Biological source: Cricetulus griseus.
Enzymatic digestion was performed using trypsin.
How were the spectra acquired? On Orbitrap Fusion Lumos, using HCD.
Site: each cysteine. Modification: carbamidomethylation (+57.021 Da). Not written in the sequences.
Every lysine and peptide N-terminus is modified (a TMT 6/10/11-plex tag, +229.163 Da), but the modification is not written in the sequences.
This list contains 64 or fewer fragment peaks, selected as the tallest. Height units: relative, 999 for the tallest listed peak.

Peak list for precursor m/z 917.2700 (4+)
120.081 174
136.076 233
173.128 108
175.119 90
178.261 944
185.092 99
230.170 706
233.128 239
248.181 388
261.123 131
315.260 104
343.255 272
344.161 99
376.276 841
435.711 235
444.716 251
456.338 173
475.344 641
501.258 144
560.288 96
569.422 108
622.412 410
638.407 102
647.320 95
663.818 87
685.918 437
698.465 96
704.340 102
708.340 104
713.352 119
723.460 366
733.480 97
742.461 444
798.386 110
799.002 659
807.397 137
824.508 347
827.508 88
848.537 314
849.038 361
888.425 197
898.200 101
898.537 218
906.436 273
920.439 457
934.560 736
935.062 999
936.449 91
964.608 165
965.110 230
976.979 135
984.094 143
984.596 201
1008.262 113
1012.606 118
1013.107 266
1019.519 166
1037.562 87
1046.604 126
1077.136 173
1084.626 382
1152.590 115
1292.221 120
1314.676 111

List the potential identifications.
IILEEGKEILVGDVGQTVDDPYTTFVK, 99%

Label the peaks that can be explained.
120.081 is immonium F, 136.076 is immonium Y, 230.170 is cleaved tag, 233.128 is int PY-CO, 261.123 is int PY, 315.260 is a1, 343.255 is b1, 376.276 is y1, 456.338 is b2, 475.344 is y2, 569.422 is b3, 622.412 is y3, 685.918 is b8++, 698.465 is b4, 723.460 is y4, 742.461 is b9++, 799.002 is b10++, 824.508 is y5, 827.508 is b5, 848.537 is b11++, 849.038 is b11++ 13C, 934.560 is b13++, 935.062 is b13++ 13C, 984.094 is b14++, 984.596 is b14++ 13C, 1012.606 is b15++, 1013.107 is b15++ 13C, 1084.626 is y7, 1314.676 is y9

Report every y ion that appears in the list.
y1, y2, y3, y4, y5, y7 and y9.

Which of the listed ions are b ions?
b1, b2, b3, b4, b5, b8, b9, b10, b11, b13, b14 and b15.